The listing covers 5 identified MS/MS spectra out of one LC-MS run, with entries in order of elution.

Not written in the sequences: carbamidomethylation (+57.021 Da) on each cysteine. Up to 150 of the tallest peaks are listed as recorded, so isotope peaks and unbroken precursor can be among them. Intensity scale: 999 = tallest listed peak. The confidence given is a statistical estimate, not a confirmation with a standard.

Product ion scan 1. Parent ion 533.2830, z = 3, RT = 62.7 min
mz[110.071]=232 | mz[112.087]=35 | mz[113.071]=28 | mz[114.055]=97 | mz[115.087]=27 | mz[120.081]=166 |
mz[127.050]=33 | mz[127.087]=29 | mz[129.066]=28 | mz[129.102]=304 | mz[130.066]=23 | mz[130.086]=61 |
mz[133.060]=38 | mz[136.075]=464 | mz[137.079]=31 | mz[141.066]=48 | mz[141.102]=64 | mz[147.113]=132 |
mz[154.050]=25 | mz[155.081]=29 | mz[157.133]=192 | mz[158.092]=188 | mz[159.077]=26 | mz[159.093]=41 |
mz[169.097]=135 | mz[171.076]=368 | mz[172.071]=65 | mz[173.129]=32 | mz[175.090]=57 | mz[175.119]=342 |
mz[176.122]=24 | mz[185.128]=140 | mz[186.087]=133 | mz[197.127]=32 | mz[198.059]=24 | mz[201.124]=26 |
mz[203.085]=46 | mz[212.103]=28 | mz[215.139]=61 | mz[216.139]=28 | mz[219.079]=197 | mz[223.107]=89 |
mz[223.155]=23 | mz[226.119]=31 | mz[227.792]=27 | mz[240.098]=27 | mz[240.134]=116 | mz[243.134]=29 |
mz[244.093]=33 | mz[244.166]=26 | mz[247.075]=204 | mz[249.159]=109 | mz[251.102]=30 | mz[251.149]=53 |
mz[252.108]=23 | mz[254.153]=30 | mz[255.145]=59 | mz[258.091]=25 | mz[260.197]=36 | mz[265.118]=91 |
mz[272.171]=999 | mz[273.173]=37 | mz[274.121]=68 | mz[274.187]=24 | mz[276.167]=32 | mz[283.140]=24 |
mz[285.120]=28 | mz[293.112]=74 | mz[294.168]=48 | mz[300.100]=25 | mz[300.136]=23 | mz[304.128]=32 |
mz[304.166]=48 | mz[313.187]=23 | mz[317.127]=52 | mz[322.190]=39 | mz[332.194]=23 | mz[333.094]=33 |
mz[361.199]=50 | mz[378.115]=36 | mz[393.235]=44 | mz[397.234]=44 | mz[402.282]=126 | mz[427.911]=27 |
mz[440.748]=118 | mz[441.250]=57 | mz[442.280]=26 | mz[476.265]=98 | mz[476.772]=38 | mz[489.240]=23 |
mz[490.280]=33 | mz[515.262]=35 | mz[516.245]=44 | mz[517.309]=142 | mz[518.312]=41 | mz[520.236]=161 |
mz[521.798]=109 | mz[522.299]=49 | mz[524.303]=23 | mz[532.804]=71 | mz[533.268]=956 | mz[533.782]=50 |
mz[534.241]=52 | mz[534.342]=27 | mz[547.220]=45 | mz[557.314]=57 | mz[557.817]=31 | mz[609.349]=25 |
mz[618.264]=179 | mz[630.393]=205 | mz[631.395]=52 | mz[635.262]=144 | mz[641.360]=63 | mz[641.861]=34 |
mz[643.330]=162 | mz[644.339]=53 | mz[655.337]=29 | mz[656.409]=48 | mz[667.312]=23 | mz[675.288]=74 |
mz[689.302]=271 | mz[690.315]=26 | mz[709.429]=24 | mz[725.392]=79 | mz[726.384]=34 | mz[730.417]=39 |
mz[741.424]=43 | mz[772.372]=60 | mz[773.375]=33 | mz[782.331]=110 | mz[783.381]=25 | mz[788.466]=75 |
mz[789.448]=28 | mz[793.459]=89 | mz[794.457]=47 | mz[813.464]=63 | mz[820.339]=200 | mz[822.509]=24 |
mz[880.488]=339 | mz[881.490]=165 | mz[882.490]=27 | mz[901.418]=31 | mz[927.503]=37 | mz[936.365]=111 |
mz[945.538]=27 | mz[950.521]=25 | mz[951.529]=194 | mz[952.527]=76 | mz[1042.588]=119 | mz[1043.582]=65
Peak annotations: y1 +K 147.11, y2 +L 260.20, y4(2+) +VQ 244.17, y8 945.54, y9 +P 1042.59, y9(2+) 521.80, y10(2+) +A 557.31, y12(2+) +PA 641.36, y12(3+) 427.91, b2 +NA 186.09, b3 +M 317.13, y1-H2O 129.10, y1-NH3 130.09, b3-NH3 300.10, a2 158.09, y9(2+) isotope 522.30, y10(2+) isotope 557.82, y12(2+) isotope 641.86
Shortlist:
* NAMPAAPSKDQVQLK, probability 90%
Modified residues: none | Monoisotopic mass: 1596.8294 Da | Precursor error: -1.4 ppm | Bonds covered: 8 of 14 | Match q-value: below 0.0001

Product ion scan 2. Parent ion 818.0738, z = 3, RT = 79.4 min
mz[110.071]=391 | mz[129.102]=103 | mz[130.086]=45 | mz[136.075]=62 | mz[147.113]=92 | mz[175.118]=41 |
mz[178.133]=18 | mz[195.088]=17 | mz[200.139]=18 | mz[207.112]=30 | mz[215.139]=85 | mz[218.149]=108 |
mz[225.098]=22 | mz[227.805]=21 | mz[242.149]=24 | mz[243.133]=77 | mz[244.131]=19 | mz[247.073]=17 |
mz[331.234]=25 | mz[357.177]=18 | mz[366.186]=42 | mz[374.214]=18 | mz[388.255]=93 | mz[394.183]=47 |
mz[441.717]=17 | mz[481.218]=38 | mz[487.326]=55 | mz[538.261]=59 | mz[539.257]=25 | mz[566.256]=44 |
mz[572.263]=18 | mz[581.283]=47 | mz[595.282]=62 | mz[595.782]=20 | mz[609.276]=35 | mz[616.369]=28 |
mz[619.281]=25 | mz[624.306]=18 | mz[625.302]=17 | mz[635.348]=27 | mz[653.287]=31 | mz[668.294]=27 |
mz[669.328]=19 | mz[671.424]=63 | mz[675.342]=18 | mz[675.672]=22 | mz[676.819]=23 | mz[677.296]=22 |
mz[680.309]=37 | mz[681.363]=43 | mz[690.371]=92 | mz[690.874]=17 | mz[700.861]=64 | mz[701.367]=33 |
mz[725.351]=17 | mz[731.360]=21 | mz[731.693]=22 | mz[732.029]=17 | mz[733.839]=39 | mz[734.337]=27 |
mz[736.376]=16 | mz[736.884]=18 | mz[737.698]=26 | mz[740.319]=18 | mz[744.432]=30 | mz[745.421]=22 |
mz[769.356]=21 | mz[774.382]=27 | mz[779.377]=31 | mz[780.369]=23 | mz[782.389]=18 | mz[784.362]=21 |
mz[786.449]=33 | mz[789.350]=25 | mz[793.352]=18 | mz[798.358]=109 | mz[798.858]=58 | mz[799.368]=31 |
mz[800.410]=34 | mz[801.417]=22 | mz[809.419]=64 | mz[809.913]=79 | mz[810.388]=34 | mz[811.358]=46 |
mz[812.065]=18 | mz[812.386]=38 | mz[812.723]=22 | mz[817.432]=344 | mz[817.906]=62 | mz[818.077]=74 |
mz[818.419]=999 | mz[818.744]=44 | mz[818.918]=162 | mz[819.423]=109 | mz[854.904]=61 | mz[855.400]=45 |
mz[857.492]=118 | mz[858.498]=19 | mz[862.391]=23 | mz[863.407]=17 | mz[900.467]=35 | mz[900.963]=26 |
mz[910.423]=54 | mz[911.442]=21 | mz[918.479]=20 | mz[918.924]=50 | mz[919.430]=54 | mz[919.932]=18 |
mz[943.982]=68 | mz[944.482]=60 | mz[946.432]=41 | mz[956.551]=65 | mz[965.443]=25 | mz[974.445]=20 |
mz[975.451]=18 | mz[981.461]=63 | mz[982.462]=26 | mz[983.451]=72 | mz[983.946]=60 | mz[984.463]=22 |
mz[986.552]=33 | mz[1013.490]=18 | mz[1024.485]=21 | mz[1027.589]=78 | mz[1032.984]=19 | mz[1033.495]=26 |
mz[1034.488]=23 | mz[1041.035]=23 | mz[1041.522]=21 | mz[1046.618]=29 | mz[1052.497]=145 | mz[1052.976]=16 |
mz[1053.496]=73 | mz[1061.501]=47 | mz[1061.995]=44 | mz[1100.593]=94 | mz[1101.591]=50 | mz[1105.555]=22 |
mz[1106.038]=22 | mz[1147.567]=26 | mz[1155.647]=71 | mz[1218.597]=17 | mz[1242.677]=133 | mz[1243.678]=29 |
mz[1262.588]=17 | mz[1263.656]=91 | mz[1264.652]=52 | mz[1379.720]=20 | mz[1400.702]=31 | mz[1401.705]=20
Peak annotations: y1 +K 147.11, y2 +A 218.15, y3 +L 331.23, y4 +G 388.26, y5 +V 487.33, y6 +E 616.37, y7 +Q 744.43, y9 +EL 986.55, y10 +N 1100.59, y11 +Y 1263.66, y12 +H 1400.70, y12(2+) 700.86, y13(2+) +A 736.38, y17(2+) 900.47, y18(2+) +S 943.98, y20(2+) +GH 1041.04, y21(2+) +E 1105.56, b2 +LE 243.13, b5 +EGH 566.26, b6 +S 653.29, b7 +S 740.32, b8 +A 811.36, b9 +V 910.42, b10 +A 981.46, b11 +A 1052.50, b12(2+) +H 595.28, b13(2+) +Y 676.82, b14(2+) +N 733.84, b15(2+) +E 798.36, b16(2+) +L 854.90, b17(2+) +Q 918.92, b18(2+) +E 983.45, b19(2+) +V 1032.98, b20(2+) +G 1061.50, y1-H2O 129.10, y1-NH3 130.09, y2-H2O 200.14, b8-H2O 793.35, b15-H2O(2+) 789.35, b18-H2O(2+) 974.45, b20-NH3(2+) 1052.98, a2 215.14, a5 538.26, parent-H2O(3+) 812.07, parent(3+) 818.08, GH internal 195.09, HS internal 225.10, LQ internal 242.15, NEL internal 357.18, immonium H 110.07, immonium Y 136.08, b12(2+) isotope 595.78, y12(2+) isotope 701.37, b14(2+) isotope 734.34, y13(2+) isotope 736.88, b15(2+) isotope 798.86, b16(2+) isotope 855.40, y17(2+) isotope 900.96, b17(2+) isotope 919.43, b17(2+) 2nd isotope 919.93, y18(2+) isotope 944.48, b10 isotope 982.46, b18(2+) isotope 983.95, b19(2+) isotope 1033.50, b11 isotope 1053.50, b20(2+) isotope 1062.00, y10 isotope 1101.59, y11 isotope 1264.65, y12 isotope 1401.71
Shortlist:
* LEEGHSSAVAAHYNELQEVGLAK, probability 99%
Modified residues: none | Monoisotopic mass: 2451.2030 Da | Precursor error: -1.4 ppm | Bonds covered: 20 of 22 | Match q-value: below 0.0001

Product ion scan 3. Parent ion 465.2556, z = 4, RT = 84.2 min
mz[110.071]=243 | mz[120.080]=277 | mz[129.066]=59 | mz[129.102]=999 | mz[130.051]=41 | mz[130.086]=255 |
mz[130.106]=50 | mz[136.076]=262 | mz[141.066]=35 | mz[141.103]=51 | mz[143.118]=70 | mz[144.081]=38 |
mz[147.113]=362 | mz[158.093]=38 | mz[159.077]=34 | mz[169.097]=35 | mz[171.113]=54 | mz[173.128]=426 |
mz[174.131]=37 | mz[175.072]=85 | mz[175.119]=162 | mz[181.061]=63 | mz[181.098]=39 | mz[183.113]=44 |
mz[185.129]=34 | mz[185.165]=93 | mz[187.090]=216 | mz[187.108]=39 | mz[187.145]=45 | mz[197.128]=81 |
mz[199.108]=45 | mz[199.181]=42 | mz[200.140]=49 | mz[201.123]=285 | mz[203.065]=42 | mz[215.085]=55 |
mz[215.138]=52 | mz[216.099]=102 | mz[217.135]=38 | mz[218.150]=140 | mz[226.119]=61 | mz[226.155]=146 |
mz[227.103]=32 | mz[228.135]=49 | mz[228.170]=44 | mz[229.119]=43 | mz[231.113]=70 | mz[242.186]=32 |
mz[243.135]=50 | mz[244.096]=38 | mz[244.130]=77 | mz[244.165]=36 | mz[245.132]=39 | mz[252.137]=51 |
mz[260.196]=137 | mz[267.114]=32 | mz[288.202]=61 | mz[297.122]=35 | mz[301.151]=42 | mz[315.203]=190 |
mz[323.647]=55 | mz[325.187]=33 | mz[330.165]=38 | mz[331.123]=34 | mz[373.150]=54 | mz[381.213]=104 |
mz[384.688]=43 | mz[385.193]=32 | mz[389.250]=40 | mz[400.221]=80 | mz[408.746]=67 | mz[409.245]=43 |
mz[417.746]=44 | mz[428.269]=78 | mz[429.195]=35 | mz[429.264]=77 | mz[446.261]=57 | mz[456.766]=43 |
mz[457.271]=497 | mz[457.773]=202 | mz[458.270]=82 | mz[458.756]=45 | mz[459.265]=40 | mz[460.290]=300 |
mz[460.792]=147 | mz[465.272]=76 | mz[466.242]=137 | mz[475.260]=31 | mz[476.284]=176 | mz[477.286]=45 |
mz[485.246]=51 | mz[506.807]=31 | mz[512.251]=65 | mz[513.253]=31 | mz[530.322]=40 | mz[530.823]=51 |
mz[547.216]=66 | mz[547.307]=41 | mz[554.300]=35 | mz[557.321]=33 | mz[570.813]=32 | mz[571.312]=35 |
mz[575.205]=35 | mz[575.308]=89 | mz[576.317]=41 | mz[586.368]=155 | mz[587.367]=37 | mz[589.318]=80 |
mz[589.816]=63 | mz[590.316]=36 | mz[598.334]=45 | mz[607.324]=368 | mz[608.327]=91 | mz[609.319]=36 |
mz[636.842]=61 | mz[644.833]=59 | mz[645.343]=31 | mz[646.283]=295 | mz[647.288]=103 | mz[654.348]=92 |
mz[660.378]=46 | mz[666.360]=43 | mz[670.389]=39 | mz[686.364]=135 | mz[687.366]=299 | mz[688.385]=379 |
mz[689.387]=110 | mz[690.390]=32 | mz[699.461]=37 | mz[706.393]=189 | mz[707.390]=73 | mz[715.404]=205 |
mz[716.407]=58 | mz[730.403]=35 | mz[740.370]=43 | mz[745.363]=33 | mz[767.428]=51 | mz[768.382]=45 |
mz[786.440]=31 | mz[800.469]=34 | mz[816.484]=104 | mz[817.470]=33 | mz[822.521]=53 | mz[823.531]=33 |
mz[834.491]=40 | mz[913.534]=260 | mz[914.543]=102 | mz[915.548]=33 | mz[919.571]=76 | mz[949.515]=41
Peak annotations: y1 +K 147.11, y2 +L 260.20, y4 +GE 446.26, y5 +E 575.31, y6 +L 688.39, y7 +K 816.48, y7(2+) 408.75, y8 +P 913.53, y8(2+) 457.27, y9(2+) +V 506.81, y10(2+) +T 557.32, b2 +VK 228.17, b4 +GD 400.22, b6 +MD 646.28, b6(2+) 323.65, b7 +V 745.36, b16(3+) 571.31, y1-H2O 129.10, y1-NH3 130.09, y2-H2O 242.19, y6-H2O 670.39, KGD internal 301.15, LEGE internal 429.20, PKLEGE internal 654.35, y1-H2O isotope 130.11, y7(2+) isotope 409.25, y8(2+) isotope 457.77, y8(2+) 2nd isotope 458.27, b6 isotope 647.29, y6 isotope 689.39, y6 2nd isotope 690.39, y8 isotope 914.54, y8 2nd isotope 915.55
Shortlist:
* VKGDMDVTVPKLEGELK, probability 99%
Modified residues: none | Monoisotopic mass: 1856.9918 Da | Precursor error: +0.8 ppm | Bonds covered: 12 of 16 | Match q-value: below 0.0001
Probably co-isolated: SQDLDKVMSTLR (3+, m/z 464.91): y1 175.12, b2 216.10, y2 288.20, b3 331.12, y3 389.25, y4 476.28, y5 607.32, y6 706.39, y7 834.49, y8 949.52

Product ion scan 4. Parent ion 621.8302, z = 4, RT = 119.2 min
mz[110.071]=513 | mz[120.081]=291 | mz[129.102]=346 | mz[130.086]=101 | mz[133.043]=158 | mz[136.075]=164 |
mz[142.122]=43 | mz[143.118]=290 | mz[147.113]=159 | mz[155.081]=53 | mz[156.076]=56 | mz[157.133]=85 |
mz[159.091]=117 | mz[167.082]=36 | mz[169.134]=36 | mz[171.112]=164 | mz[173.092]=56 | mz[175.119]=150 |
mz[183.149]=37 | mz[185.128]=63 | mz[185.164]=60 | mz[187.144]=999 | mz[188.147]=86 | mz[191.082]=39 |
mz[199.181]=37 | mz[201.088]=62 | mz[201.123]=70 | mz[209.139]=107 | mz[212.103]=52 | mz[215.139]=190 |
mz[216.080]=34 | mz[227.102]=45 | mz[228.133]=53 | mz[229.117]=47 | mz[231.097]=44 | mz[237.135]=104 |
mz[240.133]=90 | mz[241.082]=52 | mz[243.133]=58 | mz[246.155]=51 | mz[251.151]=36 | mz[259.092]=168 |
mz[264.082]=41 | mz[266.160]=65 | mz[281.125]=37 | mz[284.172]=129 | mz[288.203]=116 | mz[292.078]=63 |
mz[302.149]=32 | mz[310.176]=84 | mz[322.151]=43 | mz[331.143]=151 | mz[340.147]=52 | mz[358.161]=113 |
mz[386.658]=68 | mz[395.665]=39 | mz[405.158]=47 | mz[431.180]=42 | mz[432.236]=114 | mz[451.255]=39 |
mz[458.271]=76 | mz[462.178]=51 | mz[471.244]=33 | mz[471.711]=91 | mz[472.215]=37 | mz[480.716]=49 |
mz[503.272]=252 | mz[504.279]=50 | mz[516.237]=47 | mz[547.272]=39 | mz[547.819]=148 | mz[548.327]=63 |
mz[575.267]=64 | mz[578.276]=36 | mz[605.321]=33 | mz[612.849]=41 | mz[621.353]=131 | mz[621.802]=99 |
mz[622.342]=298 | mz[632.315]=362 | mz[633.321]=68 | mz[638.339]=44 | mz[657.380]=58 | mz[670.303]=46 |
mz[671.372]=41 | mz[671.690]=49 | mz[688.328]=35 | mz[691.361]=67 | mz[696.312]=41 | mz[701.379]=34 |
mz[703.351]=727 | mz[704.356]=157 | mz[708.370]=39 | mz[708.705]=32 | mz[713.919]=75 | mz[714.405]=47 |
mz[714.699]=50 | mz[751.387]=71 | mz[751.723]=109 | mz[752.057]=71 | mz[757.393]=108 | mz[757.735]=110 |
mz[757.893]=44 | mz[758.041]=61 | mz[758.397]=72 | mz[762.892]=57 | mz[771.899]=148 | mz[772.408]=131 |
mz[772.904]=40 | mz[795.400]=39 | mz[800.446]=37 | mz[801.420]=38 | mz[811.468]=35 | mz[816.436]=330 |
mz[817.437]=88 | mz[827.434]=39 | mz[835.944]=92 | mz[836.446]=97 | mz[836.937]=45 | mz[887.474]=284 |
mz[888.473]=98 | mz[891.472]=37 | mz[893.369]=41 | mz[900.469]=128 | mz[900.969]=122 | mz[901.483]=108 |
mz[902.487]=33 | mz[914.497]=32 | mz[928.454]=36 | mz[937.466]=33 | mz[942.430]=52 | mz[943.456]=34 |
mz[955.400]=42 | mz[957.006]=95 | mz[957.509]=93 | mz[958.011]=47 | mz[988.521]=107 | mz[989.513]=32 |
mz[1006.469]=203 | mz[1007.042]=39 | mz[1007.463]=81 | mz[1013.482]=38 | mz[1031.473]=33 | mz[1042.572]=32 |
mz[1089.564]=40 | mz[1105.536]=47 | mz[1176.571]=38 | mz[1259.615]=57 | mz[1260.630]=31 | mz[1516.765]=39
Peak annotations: y1 +K 147.11, y2 +H 284.17, y9(2+) 547.82, y13(2+) 771.90, y14(2+) +K 835.94, y15(2+) +E 900.47, y16(2+) +I 957.01, y19(3+) +EEV 757.39, b2 +TI 215.14, y1-H2O 129.10, y1-NH3 130.09, y2-H2O 266.16, y13-H2O(2+) 762.89, y14-NH3(2+) 827.43, b16-H2O(2+) 943.46, a2 187.14, EEV internal 358.16, IEEV internal 471.24, immonium H 110.07, immonium F 120.08, a2 isotope 188.15, y14(2+) isotope 836.45, y15(2+) isotope 900.97, y16(2+) isotope 957.51, y16(2+) 2nd isotope 958.01
Shortlist:
* TIEEVIEKGFEDDRIEALLHK, probability 99%
Modified residues: none | Monoisotopic mass: 2483.2908 Da | Precursor error: +0.4 ppm | Bonds covered: 8 of 20 | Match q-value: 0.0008
Probably co-isolated: AVCMLSNTTAIAEAWAR (3+, m/z 622.31): b2 171.11, y1 175.12, y2 246.16, b3 331.14, y3 432.24, y4 503.27, b5 575.27, y5 632.32, y6 703.35, y7 816.44, y8 887.47, y9 988.52, y10 1089.56

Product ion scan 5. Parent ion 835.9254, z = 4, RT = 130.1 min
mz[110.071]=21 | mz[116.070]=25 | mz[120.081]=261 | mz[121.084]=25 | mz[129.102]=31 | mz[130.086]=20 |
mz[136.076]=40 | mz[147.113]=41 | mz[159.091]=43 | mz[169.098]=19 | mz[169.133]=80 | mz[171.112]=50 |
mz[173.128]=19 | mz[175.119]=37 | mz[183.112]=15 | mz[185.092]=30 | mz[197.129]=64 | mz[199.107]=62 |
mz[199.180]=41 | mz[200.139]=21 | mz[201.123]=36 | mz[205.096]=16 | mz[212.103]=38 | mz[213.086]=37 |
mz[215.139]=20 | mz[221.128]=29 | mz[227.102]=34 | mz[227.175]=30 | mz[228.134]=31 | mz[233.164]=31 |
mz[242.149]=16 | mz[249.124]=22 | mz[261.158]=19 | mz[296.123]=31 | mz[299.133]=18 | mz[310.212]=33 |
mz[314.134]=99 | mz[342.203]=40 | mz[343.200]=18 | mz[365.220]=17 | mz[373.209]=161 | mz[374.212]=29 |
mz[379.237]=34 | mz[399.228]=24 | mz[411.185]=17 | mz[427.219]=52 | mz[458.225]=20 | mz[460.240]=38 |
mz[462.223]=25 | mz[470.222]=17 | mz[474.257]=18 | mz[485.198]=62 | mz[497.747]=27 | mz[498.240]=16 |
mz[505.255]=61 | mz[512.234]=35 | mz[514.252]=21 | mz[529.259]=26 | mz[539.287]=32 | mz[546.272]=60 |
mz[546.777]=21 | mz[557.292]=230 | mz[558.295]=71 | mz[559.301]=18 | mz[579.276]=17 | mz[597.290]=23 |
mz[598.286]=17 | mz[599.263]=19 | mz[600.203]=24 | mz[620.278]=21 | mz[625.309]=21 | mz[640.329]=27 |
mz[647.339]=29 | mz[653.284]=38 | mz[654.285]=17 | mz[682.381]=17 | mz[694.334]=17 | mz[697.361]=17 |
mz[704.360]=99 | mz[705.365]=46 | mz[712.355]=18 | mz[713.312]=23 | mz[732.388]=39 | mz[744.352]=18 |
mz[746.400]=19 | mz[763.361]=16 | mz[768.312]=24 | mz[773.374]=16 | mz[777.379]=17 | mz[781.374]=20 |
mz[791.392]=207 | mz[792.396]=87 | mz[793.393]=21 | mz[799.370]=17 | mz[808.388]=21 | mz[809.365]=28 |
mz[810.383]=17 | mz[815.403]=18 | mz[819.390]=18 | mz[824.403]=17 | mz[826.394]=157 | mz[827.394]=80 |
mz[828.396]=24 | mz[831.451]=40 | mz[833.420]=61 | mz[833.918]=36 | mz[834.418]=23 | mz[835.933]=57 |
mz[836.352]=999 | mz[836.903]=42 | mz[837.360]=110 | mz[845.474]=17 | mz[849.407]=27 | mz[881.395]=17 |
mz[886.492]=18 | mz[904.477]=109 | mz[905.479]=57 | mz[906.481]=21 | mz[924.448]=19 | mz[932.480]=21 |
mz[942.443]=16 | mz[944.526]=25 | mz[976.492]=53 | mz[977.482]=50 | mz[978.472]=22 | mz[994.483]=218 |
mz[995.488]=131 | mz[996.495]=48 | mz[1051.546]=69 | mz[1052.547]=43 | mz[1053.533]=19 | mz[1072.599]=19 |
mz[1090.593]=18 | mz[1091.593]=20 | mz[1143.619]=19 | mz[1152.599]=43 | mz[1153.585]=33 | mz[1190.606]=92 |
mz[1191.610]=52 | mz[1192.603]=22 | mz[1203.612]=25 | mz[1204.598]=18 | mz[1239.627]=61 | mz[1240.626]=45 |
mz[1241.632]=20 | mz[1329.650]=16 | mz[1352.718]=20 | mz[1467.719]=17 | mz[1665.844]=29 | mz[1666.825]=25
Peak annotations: y1 +K 147.11, y3 +PE 373.21, y4 +S 460.24, y5 +P 557.29, y6 +F 704.36, y7 +S 791.39, y8 +L 904.48, y9 +F 1051.55, y10 +T 1152.60, y11 +S 1239.63, y12 +L 1352.72, y15 +PTD 1665.84, y15(2+) 833.42, y17(2+) +PT 932.48, b2 +IL 227.18, b3 +D 342.20, b6 +PNS 640.33, b8 +GE 826.39, b10 +PA 994.48, b12 +PV 1190.61, y1-H2O 129.10, y1-NH3 130.09, y5-H2O 539.29, b8-H2O 808.39, b8-NH3 809.37, a2 199.18, PA internal 169.10, PV-CO internal 169.13, PT-CO internal 171.11, LS-CO internal 173.13, LS-H2O internal 183.11, SP internal 185.09, PV internal 197.13, PT internal 199.11, LS internal 201.12, PN internal 212.10, DP internal 213.09, TF-CO internal 221.13, EP internal 227.10, FL-CO internal 233.16, TF internal 249.12, FL internal 261.16, PTD-H2O internal 296.12, PNS internal 299.13, PVL internal 310.21, PTD internal 314.13, PAPV internal 365.22, PSPE internal 411.19, PTDL internal 427.22, PNSGE internal 485.20, PTPTD internal 512.23, PTDLS internal 514.25, immonium F 120.08, immonium F isotope 121.08, y3 isotope 374.21, y5 isotope 558.30, y5 2nd isotope 559.30, y6 isotope 705.37, y7 isotope 792.40, y7 2nd isotope 793.39, b8 isotope 827.39, b8 2nd isotope 828.40, y15(2+) isotope 833.92, y15(2+) 2nd isotope 834.42, y8 isotope 905.48, y8 2nd isotope 906.48, b10 isotope 995.49, b10 2nd isotope 996.50, y9 isotope 1052.55, b12 isotope 1191.61, b12 2nd isotope 1192.60, y11 isotope 1240.63, y11 2nd isotope 1241.63
Shortlist:
* ILDPNSGEPAPVLSSPTPTDLSTFLSFPSPEK, probability 99%
Modified residues: none | Monoisotopic mass: 3339.6762 Da | Precursor error: -1.1 ppm | Bonds covered: 19 of 31 | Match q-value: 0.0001

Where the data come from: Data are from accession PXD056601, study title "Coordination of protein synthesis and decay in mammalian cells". The sample under study is from Mus musculus. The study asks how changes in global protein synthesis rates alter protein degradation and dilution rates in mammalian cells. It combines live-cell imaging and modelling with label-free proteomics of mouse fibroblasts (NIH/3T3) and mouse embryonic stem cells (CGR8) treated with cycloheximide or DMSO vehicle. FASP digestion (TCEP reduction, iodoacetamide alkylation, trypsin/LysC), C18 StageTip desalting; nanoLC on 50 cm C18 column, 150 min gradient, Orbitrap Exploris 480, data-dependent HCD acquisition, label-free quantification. The protein sample was treated with trypsin for digestion. Which instrument and fragmentation? Orbitrap Exploris 480 and HCD.